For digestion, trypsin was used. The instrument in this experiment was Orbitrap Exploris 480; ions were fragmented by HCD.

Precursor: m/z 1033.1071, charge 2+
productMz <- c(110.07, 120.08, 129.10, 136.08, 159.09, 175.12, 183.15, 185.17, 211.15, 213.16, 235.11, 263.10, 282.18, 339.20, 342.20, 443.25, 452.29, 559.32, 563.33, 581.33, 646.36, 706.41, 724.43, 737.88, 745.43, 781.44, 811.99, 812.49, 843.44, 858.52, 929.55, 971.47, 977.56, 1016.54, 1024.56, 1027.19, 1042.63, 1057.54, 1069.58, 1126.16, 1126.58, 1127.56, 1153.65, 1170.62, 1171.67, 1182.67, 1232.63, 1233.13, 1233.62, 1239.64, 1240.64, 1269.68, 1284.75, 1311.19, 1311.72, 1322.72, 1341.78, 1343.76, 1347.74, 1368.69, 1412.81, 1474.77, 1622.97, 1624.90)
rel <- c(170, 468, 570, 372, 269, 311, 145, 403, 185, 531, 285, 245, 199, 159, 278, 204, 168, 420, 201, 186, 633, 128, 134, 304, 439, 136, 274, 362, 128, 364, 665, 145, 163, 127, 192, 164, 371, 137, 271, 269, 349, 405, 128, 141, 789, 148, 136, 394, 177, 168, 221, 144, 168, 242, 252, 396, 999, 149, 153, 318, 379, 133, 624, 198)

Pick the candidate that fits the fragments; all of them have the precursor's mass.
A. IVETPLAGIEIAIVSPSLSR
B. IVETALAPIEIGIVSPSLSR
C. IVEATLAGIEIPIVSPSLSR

It's A: IVETPLAGIEIAIVSPSLSR.

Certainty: 99%
Peak assignments:
y(1): 175.12
int(PL-CO): 183.15
a(2): 185.17
int(PL): 211.15
b(2): 213.16
int(PLA): 282.18
int(PLAG): 339.20
b(3): 342.20
b(4): 443.25
int(PLAGI): 452.29
y(5): 559.32
int(PLAGIE): 581.33
y(6): 646.36
b(7)-H2O: 706.41
b(7): 724.43
y(7): 745.43
b(8): 781.44
y(16)++: 811.99
y(16)++ isotope: 812.49
y(8): 858.52
y(9): 929.55
y(10): 1042.63
y(11): 1171.67
y(12): 1284.75
y(13): 1341.78
y(14): 1412.81
y(16): 1622.97